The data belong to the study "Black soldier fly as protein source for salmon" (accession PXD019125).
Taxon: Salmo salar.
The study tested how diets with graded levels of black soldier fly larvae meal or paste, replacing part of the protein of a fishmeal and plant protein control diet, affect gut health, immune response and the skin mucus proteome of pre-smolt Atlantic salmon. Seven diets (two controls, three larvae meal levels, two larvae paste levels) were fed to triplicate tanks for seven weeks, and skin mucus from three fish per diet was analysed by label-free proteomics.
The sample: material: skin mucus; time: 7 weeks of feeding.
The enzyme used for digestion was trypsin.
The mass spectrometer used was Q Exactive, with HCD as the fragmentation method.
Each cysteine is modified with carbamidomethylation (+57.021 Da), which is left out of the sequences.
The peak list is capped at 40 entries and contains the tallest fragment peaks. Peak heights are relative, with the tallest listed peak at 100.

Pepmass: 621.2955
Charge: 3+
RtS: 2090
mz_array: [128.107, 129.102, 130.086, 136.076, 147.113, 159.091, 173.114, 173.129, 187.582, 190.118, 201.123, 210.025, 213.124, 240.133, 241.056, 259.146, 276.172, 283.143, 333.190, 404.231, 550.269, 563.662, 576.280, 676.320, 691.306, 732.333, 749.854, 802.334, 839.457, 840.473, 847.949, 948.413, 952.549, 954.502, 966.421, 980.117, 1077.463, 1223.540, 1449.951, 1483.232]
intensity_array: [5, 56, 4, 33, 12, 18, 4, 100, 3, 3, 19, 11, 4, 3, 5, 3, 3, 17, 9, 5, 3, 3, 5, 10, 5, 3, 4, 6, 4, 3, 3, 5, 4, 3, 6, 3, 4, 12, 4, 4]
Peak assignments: 147.11: y1 | 333.19: y2 | 404.23: y3 | 576.28: y5 | 691.31: y6 | 1223.54: y10 | 676.32: y11^2 | 749.85: y12^2 | 201.12: b2 | 129.10: y1-H2O | 130.09: y1-NH3 | 802.33: y7-NH3 | 948.41: y8-H2O | 1077.46: y9-NH3 | 173.13: a2 | 276.17: internal-FK | 136.08: immonium Y | 159.09: immonium W
Candidates, best first:
- TVYFKEQFQDGDAWK, confident
PTMs: none | Precursor error: -1.9 ppm | Neutral mass: 1860.865 Da | Residues whose order the peaks leave open: T1-V2, E6-Q9, G11-D12